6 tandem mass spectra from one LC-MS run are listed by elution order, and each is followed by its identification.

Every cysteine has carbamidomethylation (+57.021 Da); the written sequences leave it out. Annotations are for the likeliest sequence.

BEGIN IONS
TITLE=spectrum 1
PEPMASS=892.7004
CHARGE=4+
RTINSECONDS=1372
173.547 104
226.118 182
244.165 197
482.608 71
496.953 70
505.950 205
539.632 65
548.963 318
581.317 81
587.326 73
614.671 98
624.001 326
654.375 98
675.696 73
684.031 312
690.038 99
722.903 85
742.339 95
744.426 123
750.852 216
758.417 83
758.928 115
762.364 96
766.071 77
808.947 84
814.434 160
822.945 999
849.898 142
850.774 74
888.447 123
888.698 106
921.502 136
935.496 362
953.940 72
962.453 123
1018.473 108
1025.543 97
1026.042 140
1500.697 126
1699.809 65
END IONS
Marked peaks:
* 244.165 = y(2) +PK
* 762.364 = y(7)
* 1018.473 = y(9) +QQ
* 1500.697 = y(13)
* 750.852 = y(13)++
* 849.898 = y(15)++ +PT
* 962.453 = y(17)++ +PQ
* 654.375 = b(12)++
* 722.903 = b(13)++ +H
* 758.417 = b(14)++ +A
* 505.950 = b(14)+++
* 822.945 = b(15)++ +E
* 548.963 = b(15)+++
* 581.317 = b(16)+++ +P
* 935.496 = b(17)++ +Q
* 624.001 = b(17)+++
* 690.038 = b(19)+++ +PT
* 850.774 = b(23)+++
* 742.339 = y(13)-NH3++
* 953.940 = y(17)-NH3++
* 814.434 = b(15)-NH3++
* 1025.543 = b(19)-H2O++
* 1026.042 = b(19)-NH3++
* 888.447 = parent-NH3++++
* 226.118 = int. PQ
* 888.698 = parent-NH3++++ isotope
Best candidate: RAPPRPHKAPAQHAEPQPTPEQQQQSSESQPK - 0.90

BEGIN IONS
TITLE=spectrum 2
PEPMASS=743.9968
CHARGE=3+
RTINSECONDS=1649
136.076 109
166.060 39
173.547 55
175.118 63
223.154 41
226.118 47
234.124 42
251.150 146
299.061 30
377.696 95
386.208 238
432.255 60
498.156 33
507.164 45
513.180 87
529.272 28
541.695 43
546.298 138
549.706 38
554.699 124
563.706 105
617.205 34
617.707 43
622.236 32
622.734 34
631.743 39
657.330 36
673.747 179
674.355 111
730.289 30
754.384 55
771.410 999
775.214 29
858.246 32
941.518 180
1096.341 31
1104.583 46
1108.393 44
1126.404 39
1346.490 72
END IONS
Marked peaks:
* 175.118 = y(1) +R
* 432.255 = y(4) +GTV
* 546.298 = y(5) +N
* 674.355 = y(6) +Q
* 771.410 = y(7) +P
* 386.208 = y(7)++
* 941.518 = y(9) +GL
* 1104.583 = y(10) +Y
* 251.150 = b(2) +LH
* 513.180 = b(8)++
* 1126.404 = b(9) +T
* 563.706 = b(9)++
* 1346.490 = b(11) +YG
* 673.747 = b(11)++
* 730.289 = b(12)++ +L
* 529.272 = y(5)-NH3
* 657.330 = y(6)-NH3
* 754.384 = y(7)-NH3
* 377.696 = y(7)-NH3++
* 1108.393 = b(9)-H2O
* 554.699 = b(9)-H2O++
* 223.154 = a(2)
* 226.118 = int. PQ
* 136.076 = Y immonium
Best candidate: LHCSHCDDTYGLPQNGTVR - 0.99

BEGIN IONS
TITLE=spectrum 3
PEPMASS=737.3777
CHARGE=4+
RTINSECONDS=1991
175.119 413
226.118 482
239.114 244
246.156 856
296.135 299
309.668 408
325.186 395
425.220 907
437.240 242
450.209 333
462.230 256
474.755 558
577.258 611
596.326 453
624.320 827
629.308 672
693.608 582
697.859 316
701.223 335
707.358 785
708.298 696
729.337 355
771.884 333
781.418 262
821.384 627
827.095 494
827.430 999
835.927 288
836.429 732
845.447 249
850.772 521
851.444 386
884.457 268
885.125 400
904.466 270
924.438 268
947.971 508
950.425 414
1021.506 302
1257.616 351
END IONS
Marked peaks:
* 175.119 = y(1) +R
* 246.156 = y(2) +A
* 462.230 = y(4) +TD
* 577.258 = y(5) +D
* 708.298 = y(6) +M
* 821.384 = y(7) +L
* 950.425 = y(8) +E
* 1257.616 = y(11) +PPL
* 629.308 = y(11)++
* 624.320 = b(6)
* 425.220 = b(8)++ +PQ
* 474.755 = b(9)++ +V
* 845.447 = b(15)++
* 596.326 = a(6)
* 226.118 = int. PQ
* 239.114 = int. HT
* 296.135 = int. ASH
* 325.186 = int. PQV
* 437.240 = int. EPPL
Best candidate: RASHTAPQVLFSHKEPPLELMDTDAR - 0.90

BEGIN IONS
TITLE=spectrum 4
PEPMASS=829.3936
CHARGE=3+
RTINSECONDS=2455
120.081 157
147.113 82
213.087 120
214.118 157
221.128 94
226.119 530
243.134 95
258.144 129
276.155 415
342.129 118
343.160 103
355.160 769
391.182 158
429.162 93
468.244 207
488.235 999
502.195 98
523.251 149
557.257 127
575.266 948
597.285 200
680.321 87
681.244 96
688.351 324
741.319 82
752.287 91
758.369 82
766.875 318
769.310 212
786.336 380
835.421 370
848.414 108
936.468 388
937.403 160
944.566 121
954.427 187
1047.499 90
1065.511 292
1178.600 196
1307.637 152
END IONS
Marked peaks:
* 147.113 = y(1) +K
* 276.155 = y(2) +E
* 391.182 = y(3) +D
* 488.235 = y(4) +P
* 575.266 = y(5) +S
* 688.351 = y(6) +L
* 835.421 = y(7) +F
* 936.468 = y(8) +T
* 1065.511 = y(9) +E
* 1178.600 = y(10) +L
* 1307.637 = y(11) +E
* 766.875 = y(13)++ +PQ
* 214.118 = b(2) +VN
* 343.160 = b(3) +E
* 786.336 = b(8)
* 954.427 = b(10) +PA
* 258.144 = y(2)-H2O
* 557.257 = y(5)-H2O
* 1047.499 = y(9)-H2O
* 758.369 = y(13)-NH3++
* 769.310 = b(8)-NH3
* 937.403 = b(10)-NH3
* 213.087 = int. PD
* 226.119 = int. PQ
* 243.134 = int. EL
* 342.129 = int. PDE
* 355.160 = int. PQE
* 429.162 = int. SPDE
* 468.244 = int. PQEL
* 523.251 = int. PAPQE
* 597.285 = int. PQELE
* 120.081 = F immonium
Best candidate: VNESNGNAPAPQELETFLSPDEK - 0.99

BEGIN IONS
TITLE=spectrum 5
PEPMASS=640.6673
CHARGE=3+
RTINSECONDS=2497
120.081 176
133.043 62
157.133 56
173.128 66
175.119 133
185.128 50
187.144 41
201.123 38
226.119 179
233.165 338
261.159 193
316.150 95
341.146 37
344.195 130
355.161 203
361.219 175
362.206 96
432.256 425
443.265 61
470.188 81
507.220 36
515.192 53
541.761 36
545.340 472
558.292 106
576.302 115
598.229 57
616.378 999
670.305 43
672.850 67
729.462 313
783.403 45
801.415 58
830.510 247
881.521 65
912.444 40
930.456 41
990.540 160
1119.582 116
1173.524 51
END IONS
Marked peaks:
* 175.119 = y(1) +R
* 361.219 = y(3) +SV
* 432.256 = y(4) +A
* 545.340 = y(5) +L
* 616.378 = y(6) +A
* 729.462 = y(7) +I
* 830.510 = y(8) +T
* 990.540 = y(9) +C
* 1119.582 = y(10) +E
* 672.850 = y(12)++ +PQ
* 261.159 = b(2) +LF
* 362.206 = b(3) +T
* 576.302 = b(5) +VD
* 801.415 = b(7) +PQ
* 930.456 = b(8) +E
* 344.195 = b(3)-H2O
* 443.265 = b(4)-H2O
* 558.292 = b(5)-H2O
* 783.403 = b(7)-H2O
* 912.444 = b(8)-H2O
* 1173.524 = b(10)-H2O
* 233.165 = a(2)
* 157.133 = int. IA-CO
* 173.128 = int. TV-CO
* 185.128 = int. IA
* 201.123 = int. TV
* 226.119 = int. PQ
* 316.150 = int. TVD
* 341.146 = int. DPQ
* 355.161 = int. PQE
* 470.188 = int. DPQE
* 515.192 = int. PQEC
* 120.081 = F immonium
* 133.043 = C(cam) immonium
Best candidate: LFTVDPQECTIALASVR - 0.99

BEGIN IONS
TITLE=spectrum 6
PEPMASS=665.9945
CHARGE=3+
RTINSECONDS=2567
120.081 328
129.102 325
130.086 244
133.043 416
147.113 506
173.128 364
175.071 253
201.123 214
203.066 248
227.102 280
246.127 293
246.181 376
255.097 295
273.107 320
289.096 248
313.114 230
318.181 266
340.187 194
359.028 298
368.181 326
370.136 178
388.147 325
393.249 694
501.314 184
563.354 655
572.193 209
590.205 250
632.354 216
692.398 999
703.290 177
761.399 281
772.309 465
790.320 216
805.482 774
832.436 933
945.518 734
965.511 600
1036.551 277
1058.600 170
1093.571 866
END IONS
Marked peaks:
* 147.113 = y(1) +K
* 246.181 = y(2) +V
* 393.249 = y(3) +F
* 563.354 = y(5) +GI
* 692.398 = y(6) +E
* 805.482 = y(7) +L
* 965.511 = y(8) +C
* 1036.551 = y(9) +A
* 1093.571 = y(10) +G
* 761.399 = y(14)++
* 203.066 = b(2) +DS
* 388.147 = b(4) +QG
* 590.205 = b(6) +SD
* 703.290 = b(7) +I
* 790.320 = b(8) +S
* 129.102 = y(1)-H2O
* 130.086 = y(1)-NH3
* 313.114 = b(3)-H2O
* 370.136 = b(4)-H2O
* 572.193 = b(6)-H2O
* 772.309 = b(8)-H2O
* 175.071 = a(2)
* 173.128 = int. IS-CO
* 201.123 = int. IS
* 289.096 = int. GAC
* 318.181 = int. GIF
* 120.081 = F immonium
* 133.043 = C(cam) immonium
Best candidate: DSQGSDISIGACLEGIFVK - 0.99

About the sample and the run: Enzyme used for proteolysis: trypsin. The peptides were measured on Orbitrap Fusion.